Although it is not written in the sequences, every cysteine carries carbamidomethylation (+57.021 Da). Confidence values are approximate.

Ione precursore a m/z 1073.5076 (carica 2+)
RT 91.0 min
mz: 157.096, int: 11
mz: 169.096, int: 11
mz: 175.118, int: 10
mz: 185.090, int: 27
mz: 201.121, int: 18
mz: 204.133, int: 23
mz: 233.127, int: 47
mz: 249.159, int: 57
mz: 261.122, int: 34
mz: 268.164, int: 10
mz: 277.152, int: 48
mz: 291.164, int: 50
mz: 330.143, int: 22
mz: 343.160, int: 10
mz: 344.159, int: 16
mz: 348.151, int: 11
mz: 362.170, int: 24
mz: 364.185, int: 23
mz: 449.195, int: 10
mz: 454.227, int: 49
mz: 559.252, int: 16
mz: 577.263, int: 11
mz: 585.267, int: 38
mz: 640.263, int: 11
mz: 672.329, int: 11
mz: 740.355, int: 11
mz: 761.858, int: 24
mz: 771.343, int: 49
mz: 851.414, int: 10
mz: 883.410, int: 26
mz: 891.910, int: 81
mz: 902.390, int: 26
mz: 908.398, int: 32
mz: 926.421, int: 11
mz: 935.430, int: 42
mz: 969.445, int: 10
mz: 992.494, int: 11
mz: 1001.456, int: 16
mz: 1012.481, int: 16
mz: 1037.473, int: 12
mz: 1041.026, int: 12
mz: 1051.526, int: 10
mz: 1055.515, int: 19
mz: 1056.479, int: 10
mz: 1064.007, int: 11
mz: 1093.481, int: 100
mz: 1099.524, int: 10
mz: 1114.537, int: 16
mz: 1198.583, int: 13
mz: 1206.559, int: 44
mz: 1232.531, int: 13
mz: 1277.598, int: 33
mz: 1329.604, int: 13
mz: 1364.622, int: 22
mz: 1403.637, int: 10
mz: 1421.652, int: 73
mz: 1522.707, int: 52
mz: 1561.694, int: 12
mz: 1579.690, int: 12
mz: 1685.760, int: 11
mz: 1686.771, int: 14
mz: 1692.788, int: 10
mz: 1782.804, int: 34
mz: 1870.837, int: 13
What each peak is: 204.133 (y2), 291.164 (y3), 454.227 (y4), 585.267 (y5), 771.343 (y6), 908.398 (y7), 1093.481 (y9), 1206.559 (y10), 1277.598 (y11), 1364.622 (y12), 1421.652 (y13), 1522.707 (y14), 761.858 (y14²⁺), 1685.760 (y15), 1782.804 (y16), 891.910 (y16²⁺), 935.430 (y17²⁺), 277.152 (b2), 364.185 (b3), 1692.788 (b15), 1403.637 (y13-H2O), 926.421 (y17-H2O²⁺), 249.159 (a2), 157.096 (internal-SP-CO), 185.090 (internal-SP), 201.121 (internal-LS), 233.127 (internal-PY-CO), 261.122 (internal-PY), 330.143 (internal-SPY-H2O), 344.159 (internal-PYT-H2O), 348.151 (internal-SPY), 362.170 (internal-PYT), 1686.771 (y15 isotope)
Best match: YLSPYTGSAIGQHWMYSGK, probability 0.99
Formula: C99H140N24O28S | Calculated mass: 2144.9990 Da | Intensity explained: 74% | Bonds covered: 15 of 18 | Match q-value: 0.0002 | Precursor neutral mass: 2145.001 Da | Residues whose order the peaks leave open: Y1-L2, G11-Q12, G18-K19

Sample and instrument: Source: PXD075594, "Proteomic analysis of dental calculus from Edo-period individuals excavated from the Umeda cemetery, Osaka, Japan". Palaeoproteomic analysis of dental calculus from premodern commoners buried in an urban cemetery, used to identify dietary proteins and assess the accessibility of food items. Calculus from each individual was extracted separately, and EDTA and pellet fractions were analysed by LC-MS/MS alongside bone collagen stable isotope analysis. Proteins were digested with trypsin. For these measurements the instrument was Q Exactive Plus and fragmentation was done by HCD.